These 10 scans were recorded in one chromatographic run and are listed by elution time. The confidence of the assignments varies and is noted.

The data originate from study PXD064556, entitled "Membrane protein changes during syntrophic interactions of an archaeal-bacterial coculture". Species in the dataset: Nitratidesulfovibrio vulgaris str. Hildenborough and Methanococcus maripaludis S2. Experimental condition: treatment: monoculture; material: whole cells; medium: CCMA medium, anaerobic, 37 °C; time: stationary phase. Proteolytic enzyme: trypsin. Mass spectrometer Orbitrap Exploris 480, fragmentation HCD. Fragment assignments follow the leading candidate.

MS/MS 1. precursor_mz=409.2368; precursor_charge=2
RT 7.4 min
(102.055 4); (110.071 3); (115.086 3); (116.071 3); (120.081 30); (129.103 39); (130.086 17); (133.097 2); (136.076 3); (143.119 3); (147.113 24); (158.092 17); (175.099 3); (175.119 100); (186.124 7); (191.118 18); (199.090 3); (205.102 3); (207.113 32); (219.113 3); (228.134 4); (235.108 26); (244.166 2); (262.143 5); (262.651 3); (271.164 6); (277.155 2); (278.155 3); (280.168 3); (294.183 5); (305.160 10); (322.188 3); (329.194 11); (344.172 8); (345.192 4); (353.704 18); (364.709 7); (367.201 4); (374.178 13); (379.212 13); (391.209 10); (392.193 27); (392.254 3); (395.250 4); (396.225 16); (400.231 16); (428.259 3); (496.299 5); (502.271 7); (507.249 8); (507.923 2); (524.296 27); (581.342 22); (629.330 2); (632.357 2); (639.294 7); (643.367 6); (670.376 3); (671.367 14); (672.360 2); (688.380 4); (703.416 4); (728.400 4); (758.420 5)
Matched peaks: no assignments
Assignment: no confident match
Precursor neutral mass: 816.459 Da

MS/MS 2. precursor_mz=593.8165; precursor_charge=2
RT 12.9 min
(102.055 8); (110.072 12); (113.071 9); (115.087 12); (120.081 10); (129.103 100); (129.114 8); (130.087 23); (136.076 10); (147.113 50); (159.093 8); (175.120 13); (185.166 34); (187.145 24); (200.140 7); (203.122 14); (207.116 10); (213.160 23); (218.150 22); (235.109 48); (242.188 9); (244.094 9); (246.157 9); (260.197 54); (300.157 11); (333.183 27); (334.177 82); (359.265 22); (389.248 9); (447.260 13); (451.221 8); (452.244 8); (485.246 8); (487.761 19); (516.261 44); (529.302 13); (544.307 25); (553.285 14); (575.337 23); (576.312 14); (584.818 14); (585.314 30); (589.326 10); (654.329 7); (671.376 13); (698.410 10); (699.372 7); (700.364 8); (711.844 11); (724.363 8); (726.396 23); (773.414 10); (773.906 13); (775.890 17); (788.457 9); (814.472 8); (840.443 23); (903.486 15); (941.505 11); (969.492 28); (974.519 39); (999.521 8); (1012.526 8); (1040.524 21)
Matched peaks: 147.113 -> y(1)+, 218.150 -> y(2)+, 671.376 -> y(6)+, 516.261 -> b(4)+, 726.396 -> b(6)+, 840.443 -> b(7)+, 969.492 -> b(8)+, 485.246 -> b(8)++, 1040.524 -> b(9)+, 129.103 -> y(1)-H2O+, 130.087 -> y(1)-NH3+, 200.140 -> y(2)-H2O+, 1012.526 -> y(9)-H2O+, 129.114 -> a(1)+, 584.818 -> prec-H2O++, 102.055 -> immonium E
Assignment: REMVPINEAK, more likely than not
Precursor neutral mass: 1185.618 Da

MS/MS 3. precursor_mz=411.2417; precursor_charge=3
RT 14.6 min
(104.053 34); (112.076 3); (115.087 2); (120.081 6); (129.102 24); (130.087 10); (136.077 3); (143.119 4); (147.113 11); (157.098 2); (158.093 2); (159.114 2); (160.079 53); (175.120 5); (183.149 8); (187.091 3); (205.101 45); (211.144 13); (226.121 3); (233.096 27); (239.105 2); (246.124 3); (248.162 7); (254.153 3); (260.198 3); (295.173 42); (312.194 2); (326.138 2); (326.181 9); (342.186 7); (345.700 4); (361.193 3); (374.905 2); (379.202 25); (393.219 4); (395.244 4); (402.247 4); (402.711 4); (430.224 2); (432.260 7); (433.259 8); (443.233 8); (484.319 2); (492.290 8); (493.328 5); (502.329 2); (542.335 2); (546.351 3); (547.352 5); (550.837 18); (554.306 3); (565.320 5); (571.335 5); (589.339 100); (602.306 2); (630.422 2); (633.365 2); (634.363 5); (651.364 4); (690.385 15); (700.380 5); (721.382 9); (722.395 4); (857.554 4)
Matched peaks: 147.113 -> y(1)+, 260.198 -> y(2)+, 502.329 -> y(4)+, 630.422 -> y(5)+, 857.554 -> y(7)+, 493.328 -> y(8)++, 550.837 -> y(9)++, 602.306 -> b(5)+, 430.224 -> b(7)++, 129.102 -> y(1)-H2O+, 130.087 -> y(1)-NH3+, 484.319 -> y(4)-H2O+, 542.335 -> y(9)-NH3++, 104.053 -> immonium M
Assignment: MDKNIKEIIK, almost certain
Calculated monoisotopic mass: 1230.7006 Da
Backbone bonds with an ion: 8 of 9
Protein match: Phosphoribosyl-AMP cyclohydrolase (hisI, P62391)
Precursor neutral mass: 1230.703 Da
Likely also present: MTPIMTK (2+), giving 233.096 -> b(2)+, 248.162 -> y(2)+, 379.202 -> y(3)+, 443.233 -> b(4)+, 492.290 -> y(4)+, 589.339 -> y(5)+

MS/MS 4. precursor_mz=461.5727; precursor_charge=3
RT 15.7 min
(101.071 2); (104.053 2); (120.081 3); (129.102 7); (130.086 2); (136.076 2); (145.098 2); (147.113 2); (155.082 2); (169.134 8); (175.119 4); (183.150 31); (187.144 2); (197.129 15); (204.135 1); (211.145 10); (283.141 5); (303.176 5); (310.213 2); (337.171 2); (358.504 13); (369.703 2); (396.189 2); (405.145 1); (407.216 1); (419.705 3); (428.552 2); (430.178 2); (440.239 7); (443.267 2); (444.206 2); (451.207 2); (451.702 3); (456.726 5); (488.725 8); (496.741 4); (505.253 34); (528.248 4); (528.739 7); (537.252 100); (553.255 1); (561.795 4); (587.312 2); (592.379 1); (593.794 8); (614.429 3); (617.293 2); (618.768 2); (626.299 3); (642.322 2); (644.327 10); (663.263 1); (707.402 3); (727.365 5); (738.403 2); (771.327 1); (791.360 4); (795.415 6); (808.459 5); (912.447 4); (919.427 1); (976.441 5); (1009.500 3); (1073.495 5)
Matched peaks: 175.119 -> y(1)+, 303.176 -> y(3)+, 505.253 -> y(5)+, 337.171 -> y(7)++, 642.322 -> y(12)++, 1009.500 -> b(9)+, 496.741 -> b(9)-NH3++, 101.071 -> immonium Q, 104.053 -> immonium M
Assignment: VDRQNPPAMAAGR, about even; VPFLGEEYAVMK, less likely
Another sequence also explains some of the peaks.
Precursor neutral mass: 1381.696 Da

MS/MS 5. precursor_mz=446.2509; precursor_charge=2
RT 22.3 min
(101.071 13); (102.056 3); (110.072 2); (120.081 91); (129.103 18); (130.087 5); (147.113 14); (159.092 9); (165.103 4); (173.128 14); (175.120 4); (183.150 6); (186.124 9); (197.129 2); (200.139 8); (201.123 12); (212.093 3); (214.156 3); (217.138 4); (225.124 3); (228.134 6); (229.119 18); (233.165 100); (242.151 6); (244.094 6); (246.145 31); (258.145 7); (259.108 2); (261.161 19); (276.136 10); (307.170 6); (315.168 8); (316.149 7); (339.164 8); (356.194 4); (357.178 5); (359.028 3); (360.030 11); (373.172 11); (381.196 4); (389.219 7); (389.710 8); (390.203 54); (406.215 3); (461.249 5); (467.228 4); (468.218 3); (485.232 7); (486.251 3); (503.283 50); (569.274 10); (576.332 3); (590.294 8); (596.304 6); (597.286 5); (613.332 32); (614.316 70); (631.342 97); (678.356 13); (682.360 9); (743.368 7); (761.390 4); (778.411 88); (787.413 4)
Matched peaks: 147.113 -> y(1)+, 390.203 -> y(3)+, 503.283 -> y(4)+, 631.342 -> y(5)+, 778.411 -> y(6)+, 389.710 -> y(6)++, 261.161 -> b(2)+, 389.219 -> b(3)+, 129.103 -> y(1)-H2O+, 130.087 -> y(1)-NH3+, 258.145 -> y(2)-H2O+, 373.172 -> y(3)-NH3+, 613.332 -> y(5)-H2O+, 614.316 -> y(5)-NH3+, 307.170 -> y(5)-H2O++, 761.390 -> y(6)-NH3+, 381.196 -> y(6)-NH3++, 233.165 -> a(2)+, 200.139 -> LN-CO internal, 214.156 -> QL-CO internal, 228.134 -> LN internal, 242.151 -> QL internal, 244.094 -> NE internal, 276.136 -> FQ internal, 356.194 -> QLN internal, 357.178 -> LNE internal, 101.071 -> immonium Q, 102.056 -> immonium E, 120.081 -> immonium F
Assignment: LFQLNEK, highly likely
Calculated monoisotopic mass: 890.4862 Da
Backbone bonds with an ion: 5 of 6
Protein match: Ribosomal RNA large subunit methyltransferase E (rlmE, Q6LZL8)
Precursor neutral mass: 890.487 Da

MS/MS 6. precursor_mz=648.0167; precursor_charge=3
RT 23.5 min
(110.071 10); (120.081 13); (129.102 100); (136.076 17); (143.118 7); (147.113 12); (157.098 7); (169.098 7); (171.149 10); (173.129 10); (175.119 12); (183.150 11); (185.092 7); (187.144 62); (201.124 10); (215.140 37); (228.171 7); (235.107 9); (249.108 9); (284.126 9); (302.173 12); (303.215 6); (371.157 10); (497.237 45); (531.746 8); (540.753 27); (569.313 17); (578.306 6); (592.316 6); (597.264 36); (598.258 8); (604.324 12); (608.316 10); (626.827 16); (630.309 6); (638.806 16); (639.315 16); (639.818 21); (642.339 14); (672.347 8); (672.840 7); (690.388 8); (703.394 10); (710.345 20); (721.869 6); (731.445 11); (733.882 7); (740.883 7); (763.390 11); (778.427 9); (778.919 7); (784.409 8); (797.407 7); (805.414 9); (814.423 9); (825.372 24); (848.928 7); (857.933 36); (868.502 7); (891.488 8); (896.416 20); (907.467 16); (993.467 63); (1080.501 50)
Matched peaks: no assignments
Assignment: no reliable match
Precursor neutral mass: 1941.028 Da

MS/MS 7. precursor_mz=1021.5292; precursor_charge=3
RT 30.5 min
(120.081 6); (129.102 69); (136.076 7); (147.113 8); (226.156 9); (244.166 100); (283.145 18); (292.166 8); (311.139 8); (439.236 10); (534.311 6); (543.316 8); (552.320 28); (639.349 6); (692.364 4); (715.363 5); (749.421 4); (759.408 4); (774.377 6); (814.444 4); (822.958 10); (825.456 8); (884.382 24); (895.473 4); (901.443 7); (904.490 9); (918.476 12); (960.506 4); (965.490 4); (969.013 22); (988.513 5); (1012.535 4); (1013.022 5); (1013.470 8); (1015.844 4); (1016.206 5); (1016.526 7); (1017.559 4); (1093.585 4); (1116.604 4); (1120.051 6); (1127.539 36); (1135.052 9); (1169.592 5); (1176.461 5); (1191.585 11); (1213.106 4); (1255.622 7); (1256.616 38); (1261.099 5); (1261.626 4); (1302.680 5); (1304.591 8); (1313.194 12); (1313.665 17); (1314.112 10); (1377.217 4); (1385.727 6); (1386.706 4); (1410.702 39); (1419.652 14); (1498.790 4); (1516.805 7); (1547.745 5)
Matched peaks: no assignments
Assignment: unassigned
Precursor neutral mass: 3061.566 Da

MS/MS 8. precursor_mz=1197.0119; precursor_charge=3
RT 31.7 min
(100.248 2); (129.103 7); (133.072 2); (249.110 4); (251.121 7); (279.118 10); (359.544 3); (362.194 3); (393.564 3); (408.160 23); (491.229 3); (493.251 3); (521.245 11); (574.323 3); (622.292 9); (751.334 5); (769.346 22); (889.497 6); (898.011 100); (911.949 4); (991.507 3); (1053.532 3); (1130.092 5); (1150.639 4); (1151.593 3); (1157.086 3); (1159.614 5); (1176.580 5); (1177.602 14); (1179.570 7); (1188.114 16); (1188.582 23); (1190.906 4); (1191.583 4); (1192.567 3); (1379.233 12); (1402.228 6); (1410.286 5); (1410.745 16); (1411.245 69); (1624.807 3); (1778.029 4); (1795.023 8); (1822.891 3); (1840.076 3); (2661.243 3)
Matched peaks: no assignments
Assignment: not identified
Precursor neutral mass: 3588.014 Da

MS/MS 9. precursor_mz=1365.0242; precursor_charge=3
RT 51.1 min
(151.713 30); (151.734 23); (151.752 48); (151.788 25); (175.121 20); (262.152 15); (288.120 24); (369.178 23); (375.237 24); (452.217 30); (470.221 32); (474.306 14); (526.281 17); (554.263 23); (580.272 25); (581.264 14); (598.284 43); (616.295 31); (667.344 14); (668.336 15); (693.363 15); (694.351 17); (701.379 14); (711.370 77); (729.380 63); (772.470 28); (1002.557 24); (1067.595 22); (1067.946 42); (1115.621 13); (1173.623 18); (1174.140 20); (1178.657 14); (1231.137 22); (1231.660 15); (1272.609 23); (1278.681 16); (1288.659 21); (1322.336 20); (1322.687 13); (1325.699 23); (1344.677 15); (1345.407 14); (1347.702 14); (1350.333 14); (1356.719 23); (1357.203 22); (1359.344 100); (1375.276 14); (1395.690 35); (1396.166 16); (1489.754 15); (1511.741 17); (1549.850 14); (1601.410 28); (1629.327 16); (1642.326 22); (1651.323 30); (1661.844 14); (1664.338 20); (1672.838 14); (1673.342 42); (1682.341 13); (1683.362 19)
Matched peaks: no assignments
Assignment: no reliable match
Precursor neutral mass: 4092.051 Da

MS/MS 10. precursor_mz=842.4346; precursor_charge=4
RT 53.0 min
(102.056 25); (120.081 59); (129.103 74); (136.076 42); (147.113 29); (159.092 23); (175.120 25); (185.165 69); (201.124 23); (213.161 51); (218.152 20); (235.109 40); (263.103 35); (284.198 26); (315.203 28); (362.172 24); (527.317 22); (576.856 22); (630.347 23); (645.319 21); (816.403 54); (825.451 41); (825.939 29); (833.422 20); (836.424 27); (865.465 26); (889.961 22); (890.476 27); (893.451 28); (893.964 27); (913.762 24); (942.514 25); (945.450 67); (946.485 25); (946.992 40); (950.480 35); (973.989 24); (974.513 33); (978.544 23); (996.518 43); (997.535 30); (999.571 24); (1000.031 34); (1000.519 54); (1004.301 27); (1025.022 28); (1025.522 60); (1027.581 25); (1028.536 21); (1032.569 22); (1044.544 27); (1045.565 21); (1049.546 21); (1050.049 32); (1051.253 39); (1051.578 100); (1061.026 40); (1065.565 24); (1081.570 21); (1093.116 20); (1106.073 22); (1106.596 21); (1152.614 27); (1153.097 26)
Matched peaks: no assignments
Assignment: none found
Precursor neutral mass: 3365.709 Da